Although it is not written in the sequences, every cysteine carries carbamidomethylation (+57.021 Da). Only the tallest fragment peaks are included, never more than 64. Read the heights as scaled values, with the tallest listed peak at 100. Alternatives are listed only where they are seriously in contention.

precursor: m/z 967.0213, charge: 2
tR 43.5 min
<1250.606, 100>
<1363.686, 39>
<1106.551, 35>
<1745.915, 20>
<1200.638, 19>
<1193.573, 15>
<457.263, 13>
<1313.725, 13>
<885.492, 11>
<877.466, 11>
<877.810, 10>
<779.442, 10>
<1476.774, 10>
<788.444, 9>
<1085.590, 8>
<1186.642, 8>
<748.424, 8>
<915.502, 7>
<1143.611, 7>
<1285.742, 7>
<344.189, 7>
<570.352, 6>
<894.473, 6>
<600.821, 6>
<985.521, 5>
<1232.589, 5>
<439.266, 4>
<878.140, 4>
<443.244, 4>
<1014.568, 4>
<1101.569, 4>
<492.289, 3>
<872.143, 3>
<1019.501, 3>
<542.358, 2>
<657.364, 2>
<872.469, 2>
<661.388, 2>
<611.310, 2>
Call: LITELIGSPDDSSLGFLR, fairly high
Mods: none
Monoisotopic mass: 1932.0204 Da
Precursor error: +4.0 ppm
Backbone bonds with an ion: 8 of 17
Neutral mass: 1932.028 Da
Order not fixed by the main ion series: L1-E4, P9-D10, S12-L14, G15-R18
What each peak is:
1250.61 y12
1363.69 y13
1106.55 y10
1193.57 y11
457.26 b4
779.44 y7
1476.77 y14
570.35 b5
894.47 y8
1232.59 y12-H2O
492.29 y4
542.36 a5

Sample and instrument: The biological material was derived from Arabidopsis thaliana. Sample conditions: material: rosette leaf, StrepTactin affinity eluate. For digestion, trypsin was used. Measured on Q Exactive.